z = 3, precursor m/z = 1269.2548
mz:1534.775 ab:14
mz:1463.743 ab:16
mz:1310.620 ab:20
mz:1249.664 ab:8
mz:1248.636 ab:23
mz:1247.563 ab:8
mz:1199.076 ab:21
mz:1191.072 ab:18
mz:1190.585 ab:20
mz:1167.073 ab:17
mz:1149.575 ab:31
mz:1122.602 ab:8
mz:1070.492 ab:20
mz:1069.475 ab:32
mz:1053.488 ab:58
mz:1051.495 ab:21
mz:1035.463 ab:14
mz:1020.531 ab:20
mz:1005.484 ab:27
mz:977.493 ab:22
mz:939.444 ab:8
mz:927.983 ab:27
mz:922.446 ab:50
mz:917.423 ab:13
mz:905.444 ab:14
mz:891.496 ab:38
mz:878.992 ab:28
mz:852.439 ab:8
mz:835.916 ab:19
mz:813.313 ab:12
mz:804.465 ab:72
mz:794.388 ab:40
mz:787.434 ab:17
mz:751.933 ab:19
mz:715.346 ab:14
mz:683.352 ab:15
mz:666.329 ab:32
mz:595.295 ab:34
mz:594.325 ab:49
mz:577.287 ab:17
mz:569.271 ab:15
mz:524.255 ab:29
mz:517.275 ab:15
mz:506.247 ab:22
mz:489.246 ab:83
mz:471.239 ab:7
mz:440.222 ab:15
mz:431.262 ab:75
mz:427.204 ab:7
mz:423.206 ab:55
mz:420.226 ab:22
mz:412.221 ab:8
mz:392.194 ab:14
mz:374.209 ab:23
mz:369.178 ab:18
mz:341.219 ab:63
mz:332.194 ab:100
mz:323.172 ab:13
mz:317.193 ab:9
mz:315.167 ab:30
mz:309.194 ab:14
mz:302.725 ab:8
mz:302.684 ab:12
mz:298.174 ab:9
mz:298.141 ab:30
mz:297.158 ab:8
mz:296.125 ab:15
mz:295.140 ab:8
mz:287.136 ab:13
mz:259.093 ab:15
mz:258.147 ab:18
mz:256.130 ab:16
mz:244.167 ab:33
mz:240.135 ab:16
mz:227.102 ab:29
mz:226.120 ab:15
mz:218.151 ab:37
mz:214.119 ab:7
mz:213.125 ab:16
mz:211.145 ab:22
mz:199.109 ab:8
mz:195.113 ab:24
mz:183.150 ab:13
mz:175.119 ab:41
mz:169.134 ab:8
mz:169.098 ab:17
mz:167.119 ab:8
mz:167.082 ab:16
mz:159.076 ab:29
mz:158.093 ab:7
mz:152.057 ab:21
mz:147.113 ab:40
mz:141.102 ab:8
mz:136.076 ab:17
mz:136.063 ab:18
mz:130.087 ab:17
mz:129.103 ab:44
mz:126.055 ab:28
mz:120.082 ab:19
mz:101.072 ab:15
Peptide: unidentified

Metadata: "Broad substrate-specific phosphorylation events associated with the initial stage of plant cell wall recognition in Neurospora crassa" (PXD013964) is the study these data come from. Sample source (organism): Neurospora crassa. Conditions of this sample: strain: FGSC 2489; genotype: wild type; medium: Vogel's salts, pre-grown on 2% sucrose; treatment: glucomannodextrins; dose: 2 mM; time: 2 minute; extract: IMAC phosphopeptide enrichment. Note that the instrument was Q Exactive.